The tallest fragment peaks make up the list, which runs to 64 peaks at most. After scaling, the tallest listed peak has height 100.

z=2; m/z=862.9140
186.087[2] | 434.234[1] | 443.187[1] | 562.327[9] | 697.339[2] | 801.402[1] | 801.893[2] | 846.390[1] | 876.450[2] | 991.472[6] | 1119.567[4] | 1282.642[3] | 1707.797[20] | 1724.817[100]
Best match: NAEQYKDQADKASTR
Estimated confidence: 99%
Close rivals: none in contention
Mods: none
Molecular formula: C70H113N23O28
Matched intensity: 84%
Bonds covered: 7 of 14
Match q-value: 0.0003
Protein match: Myosin-9 (MYH9, P35579)
Position in protein: 1857-1871
Order taken from the database: N1-A2, E3-Q4, Q8-D10, A12-R15
Ions assigned:
y4: 434.234
y5: 562.327
y8: 876.450
y9: 991.472
y10: 1119.567
y11: 1282.642
b2: 186.087
b4: 443.187
y12-NH3++: 697.339
parent: 1724.817

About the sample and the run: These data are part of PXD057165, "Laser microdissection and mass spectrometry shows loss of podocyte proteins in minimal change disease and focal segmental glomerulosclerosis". Source organism: Homo sapiens. The sample: material: kidney glomeruli (laser-microdissected, FFPE biopsy); clinical group: primary focal segmental glomerulosclerosis. enzyme=trypsin. Instrument for these spectra: Q Exactive.